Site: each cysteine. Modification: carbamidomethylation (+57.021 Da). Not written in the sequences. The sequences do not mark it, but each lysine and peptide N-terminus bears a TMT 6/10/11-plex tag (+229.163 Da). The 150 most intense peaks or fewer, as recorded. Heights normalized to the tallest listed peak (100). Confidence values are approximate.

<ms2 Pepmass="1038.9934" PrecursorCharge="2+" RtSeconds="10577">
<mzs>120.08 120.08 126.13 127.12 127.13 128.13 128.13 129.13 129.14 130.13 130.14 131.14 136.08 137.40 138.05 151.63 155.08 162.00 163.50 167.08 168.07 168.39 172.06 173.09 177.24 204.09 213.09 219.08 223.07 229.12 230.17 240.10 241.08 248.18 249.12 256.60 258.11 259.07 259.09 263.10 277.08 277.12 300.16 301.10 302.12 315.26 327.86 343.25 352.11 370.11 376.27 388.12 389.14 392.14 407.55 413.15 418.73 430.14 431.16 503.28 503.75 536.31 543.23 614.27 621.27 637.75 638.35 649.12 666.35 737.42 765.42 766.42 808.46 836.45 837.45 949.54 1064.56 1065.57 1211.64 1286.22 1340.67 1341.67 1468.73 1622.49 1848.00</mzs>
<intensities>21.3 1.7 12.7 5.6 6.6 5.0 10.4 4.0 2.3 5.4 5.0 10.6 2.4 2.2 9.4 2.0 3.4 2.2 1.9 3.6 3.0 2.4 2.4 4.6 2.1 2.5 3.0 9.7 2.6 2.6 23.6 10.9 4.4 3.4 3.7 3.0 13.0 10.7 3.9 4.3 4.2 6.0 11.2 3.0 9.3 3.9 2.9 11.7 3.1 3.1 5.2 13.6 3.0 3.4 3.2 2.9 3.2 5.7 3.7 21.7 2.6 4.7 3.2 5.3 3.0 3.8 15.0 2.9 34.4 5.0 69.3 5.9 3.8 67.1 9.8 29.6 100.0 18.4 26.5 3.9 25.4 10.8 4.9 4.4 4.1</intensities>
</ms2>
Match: LCYVALDFEQEM(+15.99)ATAA
Assignment confidence: 99%
Mods: oxidation on M12
Molecular formula: C88[13C]4H142N19[15N]O30S2
Calculated monoisotopic mass: 2075.9747 Da
Error: -1.2 ppm
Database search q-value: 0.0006
Neutral mass: 2075.972 Da
Specificity: one end was not made by the enzyme
What each peak is: imm F at 120.08, reporter at 126.13, reporter at 127.12, reporter at 127.13, reporter at 128.13, reporter at 128.13, reporter at 129.13, reporter at 129.14, reporter at 130.13, reporter at 130.14, reporter at 131.14, imm Y at 136.08, int. AT-H2O at 155.08, int. AT at 173.09, int. M(+15.99)A at 219.08, int. LD at 229.12, cleaved tag at 230.17, int. EQ-H2O at 240.10, int. FE-CO at 249.12, int. EQ at 258.11, int. EM(+15.99)-H2O at 259.07, int. DF at 263.10, int. EM(+15.99) at 277.08, int. FE at 277.12, int. ALD at 300.16, a(1) at 315.26, b(1) at 343.25, int. DFE at 392.14, b(2) at 503.28, a(3) at 638.35, b(3) at 666.35, a(4) at 737.42, b(4) at 765.42, b(4) M+1 at 766.42, a(5) at 808.46, b(5) at 836.45, b(5) M+1 at 837.45, b(6) at 949.54, b(7) at 1064.56, b(7) M+1 at 1065.57, b(8) at 1211.64, b(9) at 1340.67, b(9) M+1 at 1341.67, b(10) at 1468.73

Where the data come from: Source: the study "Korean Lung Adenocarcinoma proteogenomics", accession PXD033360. The analysed material came from Homo sapiens. Sample details: material: lung tissue; clinical group: never-smoker lung adenocarcinoma without EGFR or ALK alteration; extract: tryptic peptides, high-pH reversed-phase fraction, global proteome; fraction: 15. The proteins underwent trypsin digestion. Recorded with HCD fragmentation (instrument: Q Exactive).